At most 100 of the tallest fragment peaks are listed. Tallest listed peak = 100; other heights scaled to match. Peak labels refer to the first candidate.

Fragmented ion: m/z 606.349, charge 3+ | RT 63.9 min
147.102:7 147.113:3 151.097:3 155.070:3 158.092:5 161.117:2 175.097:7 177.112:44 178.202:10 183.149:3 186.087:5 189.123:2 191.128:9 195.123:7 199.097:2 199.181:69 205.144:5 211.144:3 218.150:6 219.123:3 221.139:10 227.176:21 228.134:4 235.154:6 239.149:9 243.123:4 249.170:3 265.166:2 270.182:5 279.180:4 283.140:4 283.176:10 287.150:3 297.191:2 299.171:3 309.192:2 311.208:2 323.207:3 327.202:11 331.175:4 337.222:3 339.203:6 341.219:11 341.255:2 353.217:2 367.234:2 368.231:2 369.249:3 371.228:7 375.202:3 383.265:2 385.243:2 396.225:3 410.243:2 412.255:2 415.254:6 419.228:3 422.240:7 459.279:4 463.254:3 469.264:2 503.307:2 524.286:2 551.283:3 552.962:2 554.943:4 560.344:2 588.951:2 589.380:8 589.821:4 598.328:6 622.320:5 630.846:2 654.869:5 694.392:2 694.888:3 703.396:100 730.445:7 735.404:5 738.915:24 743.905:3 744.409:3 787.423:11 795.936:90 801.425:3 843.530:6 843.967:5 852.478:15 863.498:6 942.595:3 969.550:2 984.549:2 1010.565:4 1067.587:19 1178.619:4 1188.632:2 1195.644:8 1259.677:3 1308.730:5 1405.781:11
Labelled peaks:
y1: 147.113
y2: 218.150
y4: 422.240
y5: 551.283
y6: 622.320
y7: 735.404
y8: 863.498
y9: 1010.565
y10: 1067.587
y11: 1195.644
y11++: 598.328
y12: 1308.730
y12++: 654.869
y13: 1405.781
y13++: 703.396
y14++: 738.915
y15++: 795.936
y16++: 852.478
b2: 227.176
b3: 341.219
b4: 412.255
y11-NH3: 1178.619
y13-H2O++: 694.392
y13-NH3++: 694.888
y15-NH3++: 787.423
y16-NH3++: 843.967
b3-H2O: 323.207
a2: 199.181
int NA-CO: 158.092
int PL-CO: 183.149
int NA: 186.087
int PL: 211.144
int IN: 228.134
int NAP: 283.140
int INA: 299.171
int PLQ: 339.203
int INAP: 396.225
int APLQ: 410.243
Best hit: IINAPLQGFKIAEGFAK
Estimated confidence: very high
Calculated monoisotopic mass: 1816.0247 Da; Matched intensity: 63%; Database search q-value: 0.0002; Observed mass: 1816.025 Da; Order not shown by the fragments: G14-F15

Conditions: In terms of species, the sample is from Physcomitrium patens. Peptidomic mass spectrometry of the moss Physcomitrella patens was used to validate translation of small open reading frames predicted in long non-coding RNAs. Experimental condition: material: gametophore; extract: endogenous peptides. Peptides analyzed as is, no protease digest. Mass spectrometer Q Exactive HF, fragmentation HCD.